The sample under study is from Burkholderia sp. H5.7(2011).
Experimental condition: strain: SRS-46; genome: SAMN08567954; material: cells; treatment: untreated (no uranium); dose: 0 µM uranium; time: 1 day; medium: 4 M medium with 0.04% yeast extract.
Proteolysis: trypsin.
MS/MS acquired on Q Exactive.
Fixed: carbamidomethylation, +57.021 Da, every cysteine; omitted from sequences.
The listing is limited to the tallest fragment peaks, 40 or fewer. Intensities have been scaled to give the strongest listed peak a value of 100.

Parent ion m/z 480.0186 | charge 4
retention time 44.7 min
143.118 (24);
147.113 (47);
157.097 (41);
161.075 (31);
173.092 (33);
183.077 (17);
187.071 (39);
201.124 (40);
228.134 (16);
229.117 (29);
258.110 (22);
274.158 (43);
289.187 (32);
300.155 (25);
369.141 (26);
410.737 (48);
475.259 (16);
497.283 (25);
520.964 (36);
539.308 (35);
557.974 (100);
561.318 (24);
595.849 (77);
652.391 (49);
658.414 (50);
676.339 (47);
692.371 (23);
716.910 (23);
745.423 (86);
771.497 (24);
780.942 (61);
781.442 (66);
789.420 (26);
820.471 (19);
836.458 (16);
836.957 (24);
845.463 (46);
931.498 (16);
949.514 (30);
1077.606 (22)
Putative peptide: AGVEAGEILKEFRIDAAK
Est. probability: 0.99
Also possible: none found
PTMs: none | Molecular formula: C85H141N23O27 | Calculated monoisotopic mass: 1916.0367 Da | Precursor mass error: +4.5 ppm | Matched intensity: 74% | Bond coverage: 11 of 17 | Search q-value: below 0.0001 | Order not fixed by the main ion series: A1-V3, F12-D15
Labelled peaks: 147.11 y1; 157.10 internal-GV; 187.07 internal-GE; 201.12 y2-NH3; 228.13 b3; 229.12 internal-VE; 258.11 internal-EAG; 274.16 y7 3+; 289.19 y3; 300.16 internal-VEA; 410.74 y7 2+; 475.26 y8 2+; 497.28 y13 3+; 520.96 y14 3+; 539.31 y9 2+; 561.32 internal-KEFR; 595.85 y10 2+; 652.39 y11 2+; 692.37 b13-NH3 2+; 716.91 y12 2+; 745.42 y13 2+; 780.94 y14 2+; 781.44 y14 2+ 13C; 820.47 y7; 836.46 y15-H2O 2+; 836.96 y15-NH3 2+; 845.46 y15 2+; 931.50 y8-H2O; 949.51 y8; 1077.61 y9